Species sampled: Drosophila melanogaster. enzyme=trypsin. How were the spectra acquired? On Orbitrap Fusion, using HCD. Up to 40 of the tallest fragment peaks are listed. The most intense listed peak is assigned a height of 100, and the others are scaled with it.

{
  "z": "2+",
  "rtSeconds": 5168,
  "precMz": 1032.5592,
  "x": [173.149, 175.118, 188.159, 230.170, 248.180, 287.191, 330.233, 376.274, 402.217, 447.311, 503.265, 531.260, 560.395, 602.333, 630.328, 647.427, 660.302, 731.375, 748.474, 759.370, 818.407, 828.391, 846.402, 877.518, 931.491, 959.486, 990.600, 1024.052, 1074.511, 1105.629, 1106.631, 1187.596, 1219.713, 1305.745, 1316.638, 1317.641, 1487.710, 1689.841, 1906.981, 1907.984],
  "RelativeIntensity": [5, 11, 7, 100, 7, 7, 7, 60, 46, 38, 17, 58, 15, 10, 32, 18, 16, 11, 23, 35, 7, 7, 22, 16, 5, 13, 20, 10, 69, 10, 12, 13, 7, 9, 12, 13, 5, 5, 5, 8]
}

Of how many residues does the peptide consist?
Peptide length = 15 residues.

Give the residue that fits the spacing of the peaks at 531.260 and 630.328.
A residue mass of 99.068, that of valine (V), matches the observed gap of 99.068.

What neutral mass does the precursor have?
2063.104 Da = 2 × (m/z − 1.00728).

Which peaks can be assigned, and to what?
376.27 y1, 447.31 y2, 560.40 y3, 647.43 y4, 748.47 y5, 877.52 y6, 990.60 y7, 1105.63 y8, 1305.75 y10, 287.19 b1, 402.22 b2, 531.26 b3, 630.33 b4, 759.37 b5, 846.40 b6, 959.49 b7, 1074.51 b8, 1187.60 b9, 1316.64 b10, 828.39 b6-18, 503.27 a3, 602.33 a4, 731.38 a5, 818.41 a6, 931.49 a7, 1024.05 precursor-17^2+, 230.17 whole tag, 1106.63 y8 isotope, 1317.64 b10 isotope

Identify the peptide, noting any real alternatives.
{"(+229.16)-GDEVESLDIETSLAK(+229.16)": "99%"}

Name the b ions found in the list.
b1, b2, b3, b4, b5, b6, b7, b8, b9 and b10.

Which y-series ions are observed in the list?
y1, y2, y3, y4, y5, y6, y7, y8 and y10.